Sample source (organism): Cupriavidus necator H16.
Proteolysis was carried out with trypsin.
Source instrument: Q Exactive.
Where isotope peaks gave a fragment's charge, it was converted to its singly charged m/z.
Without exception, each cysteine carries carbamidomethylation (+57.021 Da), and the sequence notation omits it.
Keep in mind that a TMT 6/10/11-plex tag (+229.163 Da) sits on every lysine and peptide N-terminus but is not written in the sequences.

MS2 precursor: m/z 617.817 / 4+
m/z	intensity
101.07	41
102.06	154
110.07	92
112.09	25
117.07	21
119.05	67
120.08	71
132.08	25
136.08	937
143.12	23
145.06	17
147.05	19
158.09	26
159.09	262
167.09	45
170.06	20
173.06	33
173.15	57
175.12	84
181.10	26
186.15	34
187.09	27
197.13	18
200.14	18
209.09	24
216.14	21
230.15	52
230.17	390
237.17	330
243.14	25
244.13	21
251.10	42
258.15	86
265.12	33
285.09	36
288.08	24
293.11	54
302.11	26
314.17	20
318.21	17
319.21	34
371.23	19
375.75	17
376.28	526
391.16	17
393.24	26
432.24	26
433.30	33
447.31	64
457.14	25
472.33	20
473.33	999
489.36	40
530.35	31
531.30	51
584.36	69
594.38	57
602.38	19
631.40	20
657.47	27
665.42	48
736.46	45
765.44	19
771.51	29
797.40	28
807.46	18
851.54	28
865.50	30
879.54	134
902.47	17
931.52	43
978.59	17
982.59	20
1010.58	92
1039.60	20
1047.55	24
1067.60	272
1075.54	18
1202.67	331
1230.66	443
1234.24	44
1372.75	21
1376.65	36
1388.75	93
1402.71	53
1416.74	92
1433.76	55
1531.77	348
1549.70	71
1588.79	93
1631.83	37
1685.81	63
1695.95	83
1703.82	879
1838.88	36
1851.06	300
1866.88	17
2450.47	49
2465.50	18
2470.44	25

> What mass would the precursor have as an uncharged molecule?
It comes to 2467.239 Da, via (m/z − 1.00728) × 4.

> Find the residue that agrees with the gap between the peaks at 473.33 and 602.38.
The spacing comes out at 129.05. That corresponds to glutamate (E), residue mass 129.04.

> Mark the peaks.
376.28	y1
473.33	y2
237.17	y2^2
602.38	y3
765.44	y4
393.24	b1
375.75	b2^2
879.54	b3
1010.58	b4
1067.60	b5
1230.66	b6
1416.74	b7
1531.77	b8
1588.79	b9
1703.82	b10
1866.88	b11
584.36	y3-18
1685.81	b10-18
851.54	a3
982.59	a4
1039.60	a5
1202.67	a6
1388.75	a7
1838.88	a11
145.06	int DG-28
173.06	int DG
265.12	int YE-28
288.08	int DGD
293.11	int YE
302.11	int WD
102.06	Imm-E
136.08	Imm-Y
159.09	Imm-W
230.17	whole tag

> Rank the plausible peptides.
YKEMGYWDGDYEPK
Confidence in the match: very high

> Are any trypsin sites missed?
Uncut after K2; total 1.